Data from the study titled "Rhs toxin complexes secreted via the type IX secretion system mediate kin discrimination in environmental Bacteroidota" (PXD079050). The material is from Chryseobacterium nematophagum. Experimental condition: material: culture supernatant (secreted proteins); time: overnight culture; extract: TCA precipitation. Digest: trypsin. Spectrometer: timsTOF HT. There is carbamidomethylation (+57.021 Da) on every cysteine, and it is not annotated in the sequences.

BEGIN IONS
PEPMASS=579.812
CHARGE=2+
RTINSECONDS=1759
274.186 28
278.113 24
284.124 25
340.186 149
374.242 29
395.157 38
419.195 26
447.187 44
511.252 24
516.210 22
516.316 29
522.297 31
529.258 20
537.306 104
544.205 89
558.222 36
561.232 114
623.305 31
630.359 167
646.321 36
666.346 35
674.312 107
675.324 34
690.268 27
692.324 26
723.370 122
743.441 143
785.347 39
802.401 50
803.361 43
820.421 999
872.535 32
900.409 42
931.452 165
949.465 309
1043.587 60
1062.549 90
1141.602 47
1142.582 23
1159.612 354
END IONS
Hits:
1. DGDKINLEVR (prob. 90%)
Mods: none; Molecular formula: C48H83N15O18; Matched intensity: 13%; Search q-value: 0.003; Protein match: Outer membrane protein assembly factor BamA (bamA, A0A3M7TE86); Taxon: Chryseobacterium nematophagum; Neutral mass: 1157.609 Da
Peaks accounted for: 274.186 is y2 | 511.252 is b5-H2O | 516.316 is y4 | 522.297 is y9^2 | 529.258 is b5 | 630.359 is y5 | 743.441 is y6 | 1043.587 is y9